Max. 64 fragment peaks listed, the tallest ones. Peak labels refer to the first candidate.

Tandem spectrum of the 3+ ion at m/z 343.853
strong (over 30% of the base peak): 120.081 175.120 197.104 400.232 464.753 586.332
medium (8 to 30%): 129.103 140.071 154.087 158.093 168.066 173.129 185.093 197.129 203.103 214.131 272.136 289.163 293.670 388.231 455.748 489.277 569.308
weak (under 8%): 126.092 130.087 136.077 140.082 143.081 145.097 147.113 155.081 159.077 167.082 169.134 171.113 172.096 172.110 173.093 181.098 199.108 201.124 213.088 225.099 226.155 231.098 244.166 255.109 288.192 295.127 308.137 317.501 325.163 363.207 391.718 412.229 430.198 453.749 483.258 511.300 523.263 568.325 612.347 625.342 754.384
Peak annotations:
  175.120 y1 +R
  289.163 y2 +N
  388.231 y3 +V
  489.277 y4 +T
  586.332 y5 +P
  293.670 y5++
  400.232 y7++ +GR
  464.753 y8++ +E
  231.098 b2 +TE
  158.093 y1-NH3
  272.136 y2-NH3
  568.325 y5-H2O
  569.308 y5-NH3
  363.207 y6-NH3++
  391.718 y7-NH3++
  455.748 y8-H2O++
  213.088 b2-H2O
  523.263 b5-H2O
  203.103 a2
  171.113 int PT-CO
  173.129 int TV-CO
  181.098 int PT-H2O
  199.108 int PT
  201.124 int TV
  214.131 int GR
  412.229 int GRPT
Sequence: TEGRPTVNR
How sure: 99%
Mods: none; Molecular formula: C41H72N16O15; Theoretical neutral mass: 1028.5363 Da; Share of listed intensity explained: 61%; Bond coverage: 7 of 8; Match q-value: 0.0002; Stretches of unproven order: G3-R4

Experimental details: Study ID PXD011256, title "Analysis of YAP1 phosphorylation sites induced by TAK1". The biological material was derived from Homo sapiens. Sample conditions: strain: HEK293T; material: cells; genotype: Flag-YAP with HA-TAK1 overexpression; extract: anti-Flag immunoprecipitate (YAP). Proteolytic enzyme: trypsin. Acquisition details: instrument LTQ Orbitrap Elite, fragmentation HCD.